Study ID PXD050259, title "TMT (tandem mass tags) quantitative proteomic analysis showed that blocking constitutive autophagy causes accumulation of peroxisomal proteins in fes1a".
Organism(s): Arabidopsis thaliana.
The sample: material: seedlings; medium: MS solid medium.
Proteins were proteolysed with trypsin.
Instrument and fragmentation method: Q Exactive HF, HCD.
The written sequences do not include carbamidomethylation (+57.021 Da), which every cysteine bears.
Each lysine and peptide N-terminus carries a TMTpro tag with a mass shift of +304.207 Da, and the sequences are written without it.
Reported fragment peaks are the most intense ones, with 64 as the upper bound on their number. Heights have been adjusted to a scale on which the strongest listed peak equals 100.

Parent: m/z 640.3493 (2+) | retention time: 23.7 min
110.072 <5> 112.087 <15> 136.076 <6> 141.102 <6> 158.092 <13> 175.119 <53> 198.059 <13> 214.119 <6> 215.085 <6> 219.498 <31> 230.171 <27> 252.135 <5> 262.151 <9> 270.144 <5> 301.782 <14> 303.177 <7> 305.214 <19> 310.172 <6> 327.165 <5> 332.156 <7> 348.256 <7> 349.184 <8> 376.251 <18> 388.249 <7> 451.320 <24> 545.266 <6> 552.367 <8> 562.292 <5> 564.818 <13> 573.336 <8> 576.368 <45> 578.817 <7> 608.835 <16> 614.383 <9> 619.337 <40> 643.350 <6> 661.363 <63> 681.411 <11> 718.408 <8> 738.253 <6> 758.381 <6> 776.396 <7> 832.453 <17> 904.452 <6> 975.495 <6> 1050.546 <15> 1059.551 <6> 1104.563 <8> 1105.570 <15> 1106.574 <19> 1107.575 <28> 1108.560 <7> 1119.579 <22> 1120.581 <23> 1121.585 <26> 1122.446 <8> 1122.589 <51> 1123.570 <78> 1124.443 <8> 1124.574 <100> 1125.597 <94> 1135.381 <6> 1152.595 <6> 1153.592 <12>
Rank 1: AQDVNVSSR
ID confidence: 0.99
Molecular formula: C46[13C]7H91N15[15N]2O19
Calculated monoisotopic mass: 1278.6853 Da
Precursor mass error: -1.0 ppm
Intensity explained: 30%
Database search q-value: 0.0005
Neutral mass: 1278.684 Da
Residues whose order the peaks leave open: none
Annotated peaks:
112.087  R-NH3 immonium
158.092  y1-NH3
175.119  y1
262.151  y2
305.214  whole tag
332.156  y3-NH3
348.256  a1
349.184  y3
376.251  b1
545.266  y5-NH3
562.292  y5
619.337  b3
643.350  y6-H2O
661.363  y6
718.408  b4
758.381  y7-H2O
776.396  y7
832.453  b5
904.452  y8
1105.570  b8
1106.574  b8 M+1